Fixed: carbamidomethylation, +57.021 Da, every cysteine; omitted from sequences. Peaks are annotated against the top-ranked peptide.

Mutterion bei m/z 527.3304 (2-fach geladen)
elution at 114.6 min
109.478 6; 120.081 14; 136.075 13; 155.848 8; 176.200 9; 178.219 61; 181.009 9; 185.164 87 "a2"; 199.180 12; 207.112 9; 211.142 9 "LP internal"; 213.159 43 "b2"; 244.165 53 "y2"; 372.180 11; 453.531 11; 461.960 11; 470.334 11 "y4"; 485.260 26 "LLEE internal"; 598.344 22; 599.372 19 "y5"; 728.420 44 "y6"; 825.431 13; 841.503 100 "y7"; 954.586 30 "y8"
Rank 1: VLLEELLPK
Posterior probability: 99%
Mods: none
Chemical formula: C50H88N10O14
Calculated mass: 1052.6481 Da
Intensity explained: 67%
Bonds covered: 6 of 8
From protein: Mitochondrial fission 1 protein (FIS1, Q9Y3D6)
Residues: 56-64
Protein's organism: Homo sapiens
Measured neutral mass: 1052.646 Da
Termini: one end was not made by the enzyme
Residues whose order the peaks leave open: P8-K9

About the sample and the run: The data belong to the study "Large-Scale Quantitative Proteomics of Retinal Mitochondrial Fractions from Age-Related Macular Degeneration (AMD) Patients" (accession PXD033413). The sample originates from Homo sapiens. Sample details: material: retinal pigment epithelium, organelle-enriched fraction; clinical group: early AMD (Minnesota Grading System stage 2). The sample was digested using trypsin. Acquisition instrument: Orbitrap Fusion Lumos.